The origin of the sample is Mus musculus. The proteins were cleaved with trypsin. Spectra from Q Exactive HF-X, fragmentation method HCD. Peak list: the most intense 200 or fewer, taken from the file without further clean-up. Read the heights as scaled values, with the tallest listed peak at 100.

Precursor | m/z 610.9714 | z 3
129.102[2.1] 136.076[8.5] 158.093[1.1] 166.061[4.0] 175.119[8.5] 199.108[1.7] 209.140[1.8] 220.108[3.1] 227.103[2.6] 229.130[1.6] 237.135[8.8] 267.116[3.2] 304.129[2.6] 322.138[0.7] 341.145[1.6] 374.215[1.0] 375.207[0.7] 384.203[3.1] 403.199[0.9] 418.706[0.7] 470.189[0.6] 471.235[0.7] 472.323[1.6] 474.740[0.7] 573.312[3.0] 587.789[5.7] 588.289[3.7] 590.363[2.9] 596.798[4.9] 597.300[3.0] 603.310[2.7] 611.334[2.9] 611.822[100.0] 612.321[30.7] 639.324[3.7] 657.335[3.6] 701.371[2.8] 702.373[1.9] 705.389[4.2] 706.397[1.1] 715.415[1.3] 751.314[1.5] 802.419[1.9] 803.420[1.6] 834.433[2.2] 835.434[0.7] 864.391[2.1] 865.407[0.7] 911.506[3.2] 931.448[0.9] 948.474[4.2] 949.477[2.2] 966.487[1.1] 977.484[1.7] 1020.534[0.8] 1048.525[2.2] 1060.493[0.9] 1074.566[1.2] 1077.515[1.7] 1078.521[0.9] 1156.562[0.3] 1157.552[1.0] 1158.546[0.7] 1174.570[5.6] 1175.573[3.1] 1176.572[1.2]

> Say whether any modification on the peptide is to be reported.
No, nothing to report.

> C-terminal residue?
Arginine, written R.

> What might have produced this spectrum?
  VHFSSVPENEDSSLKR (99%)

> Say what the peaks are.
158.093	y1-NH3
175.119	y1
199.108	int PE-CO
209.140	a2
227.103	int PE
237.135	b2
304.129	int FSS-H2O
322.138	int FSS
341.145	int PEN
384.203	b3
470.189	int PENE
471.235	b4
474.740	y8 2+
587.789	y10 2+
588.289	y10 2+ iso1
590.363	y5
639.324	b6-H2O
657.335	b6
705.389	y6
706.397	y6 iso1
834.433	y7
835.434	y7 iso1
931.448	y8-NH3
948.474	y8
949.477	y8 iso1
1060.493	y9-NH3
1077.515	y9
1078.521	y9 iso1
1156.562	y10-H2O
1157.552	y10-NH3
1158.546	y10-NH3 iso1
1174.570	y10
1175.573	y10 iso1
1176.572	y10 iso2
Likely also present: AGYSQGATQYTQAQQAR/3 at m/z 610.29, with y3 374.215, y5 573.312, y6 701.371, y7 802.419, b9 864.391